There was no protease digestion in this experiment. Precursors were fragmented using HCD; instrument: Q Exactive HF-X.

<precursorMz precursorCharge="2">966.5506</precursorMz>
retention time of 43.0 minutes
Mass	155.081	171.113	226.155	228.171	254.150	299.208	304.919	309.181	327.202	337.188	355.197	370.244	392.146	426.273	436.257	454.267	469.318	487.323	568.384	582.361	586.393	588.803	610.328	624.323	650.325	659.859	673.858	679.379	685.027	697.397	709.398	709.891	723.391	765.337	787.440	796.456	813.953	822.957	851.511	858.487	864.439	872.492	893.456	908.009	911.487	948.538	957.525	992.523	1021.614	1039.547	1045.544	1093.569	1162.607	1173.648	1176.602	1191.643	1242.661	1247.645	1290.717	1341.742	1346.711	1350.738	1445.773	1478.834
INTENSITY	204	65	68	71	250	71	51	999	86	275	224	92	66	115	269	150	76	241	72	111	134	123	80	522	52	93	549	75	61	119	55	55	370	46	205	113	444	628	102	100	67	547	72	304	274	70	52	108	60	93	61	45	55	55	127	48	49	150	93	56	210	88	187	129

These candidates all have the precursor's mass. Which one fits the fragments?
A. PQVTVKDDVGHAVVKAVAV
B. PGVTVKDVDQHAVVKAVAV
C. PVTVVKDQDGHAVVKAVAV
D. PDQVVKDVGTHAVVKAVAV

Candidate B. Matched b and y ions per candidate: 15 for A, 25 for B, 15 for C and 15 for D.

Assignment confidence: 99%
Labelled peaks: y5 = 487.323; y6 +V = 586.393; y10 = 1021.614; y13 +DVD = 1350.738; y14 +K = 1478.834; b2 +PG = 155.081; b3 +V = 254.150; b4 +T = 355.197; b5 +V = 454.267; b6 +K = 582.361; b8 +DV = 796.456; b9 +D = 911.487; b10 +Q = 1039.547; b11 +H = 1176.602; b11 2+ = 588.803; b12 +A = 1247.645; b12 2+ = 624.323; b13 +V = 1346.711; b13 2+ = 673.858; b14 +V = 1445.773; b14 2+ = 723.391; b15 2+ +K = 787.440; b16 2+ +A = 822.957; b17 2+ +V = 872.492; b18 2+ +A = 908.009; y2-H2O = 171.113; b4-H2O = 337.188; b5-H2O = 436.257; b7-H2O = 679.379; b16-H2O 2+ = 813.953; a3 = 226.155; a4 = 327.202; a5 = 426.273; int(VK) = 228.171; int(VKA) = 299.208; int(KAVA) = 370.244